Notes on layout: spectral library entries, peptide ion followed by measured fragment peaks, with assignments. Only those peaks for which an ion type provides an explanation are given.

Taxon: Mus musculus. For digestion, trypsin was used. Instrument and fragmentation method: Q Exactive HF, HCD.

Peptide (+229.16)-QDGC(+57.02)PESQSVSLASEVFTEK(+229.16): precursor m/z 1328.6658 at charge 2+
(230.170,1.00) [cleaved tag]
(473.255,0.57) [b2]
(376.275,0.42) [y1]
(662.313,0.36) [a4]
(690.308,0.30) [b4]
(358.228,0.25) [b1]
(606.366,0.22) [y3]
(505.318,0.19) [y2]
(753.435,0.17) [y4]
(330.234,0.17) [a1]
(916.403,0.17) [b6]
(530.277,0.13) [b3]
(227.103,0.11) [int PE]
(852.502,0.11) [y5]
(1340.731,0.08) [y10 iso1]
(1068.578,0.08) [y7]
(1131.490,0.07) [b8]
(120.081,0.07) [immonium F]
(314.135,0.06) [int PES]
(1200.512,0.06) [b9-H2O]
(1339.723,0.06) [y10]
(1003.434,0.05) [b7]
(981.544,0.05) [y6]
(1219.527,0.03) [b9 iso1]
(1218.522,0.03) [b9]
(442.193,0.03) [int PESQ]
(888.407,0.03) [a6]
(199.108,0.02) [int PE-CO]
(1317.595,0.02) [b10]
(787.359,0.02) [b5]
(1500.690,0.02) [b12-NH3]
(1139.613,0.02) [y8]
(673.281,0.02) [b4-NH3]
Conf.: 99%

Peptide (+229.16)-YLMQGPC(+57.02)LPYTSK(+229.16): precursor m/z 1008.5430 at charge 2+
(230.170,1.00) [cleaved tag]
(393.233,0.60) [b1]
(506.317,0.43) [b2]
(824.473,0.36) [y5]
(637.358,0.29) [b3]
(376.276,0.21) [y1]
(765.417,0.16) [b4]
(365.239,0.14) [a1]
(463.308,0.08) [y2]
(564.355,0.08) [y3]
(1079.518,0.06) [b7]
(478.324,0.06) [a2]
(737.421,0.05) [a4]
(315.113,0.05) [int GPC(+57.02)]
(822.440,0.04) [b5]
Conf.: 99%

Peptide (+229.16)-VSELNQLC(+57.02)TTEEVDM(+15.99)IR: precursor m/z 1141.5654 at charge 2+
(230.170,1.00) [cleaved tag]
(545.314,0.53) [b3]
(371.240,0.53) [y3-CH4SO]
(301.244,0.39) [a1]
(175.119,0.33) [y1]
(329.238,0.33) [b1]
(416.271,0.29) [b2]
(900.498,0.27) [b6]
(517.318,0.21) [a3]
(658.398,0.19) [b4]
(1013.579,0.19) [b7]
(772.440,0.14) [b5]
(872.504,0.08) [a6]
(435.239,0.07) [y3]
(288.203,0.07) [y2]
(714.378,0.07) [y6-CH4SO]
(158.092,0.06) [y1-NH3]
(271.177,0.06) [y2-NH3]
(1318.630,0.06) [y11-CH4SO]
(630.401,0.06) [a4]
(527.303,0.04) [b3-H2O]
(217.082,0.04) [int SE]
(1173.605,0.04) [b8]
(585.336,0.04) [y5-CH4SO]
Conf.: 99%

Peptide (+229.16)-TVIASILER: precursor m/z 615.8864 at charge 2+
(230.170,1.00) [cleaved tag]
(175.119,0.83) [y1]
(701.440,0.51) [b5]
(430.286,0.33) [b2]
(543.370,0.24) [b3]
(683.429,0.23) [b5-H2O]
(331.217,0.22) [b1]
(158.092,0.16) [y1-NH3]
(796.513,0.15) [b6-H2O]
(814.524,0.14) [b6]
(900.551,0.13) [y8]
(303.223,0.11) [a1]
(287.135,0.11) [y2-NH3]
(801.482,0.11) [y7]
(402.291,0.06) [a2]
(688.397,0.06) [y6]
(254.150,0.05) [int IAS-H2O]
(272.161,0.05) [int IAS]
(412.276,0.04) [b2-H2O]
(400.219,0.04) [y3-NH3]
(786.529,0.04) [a6]
(385.244,0.03) [int IASI]
(673.443,0.03) [a5]
(284.197,0.03) [int VIA]
Conf.: 99%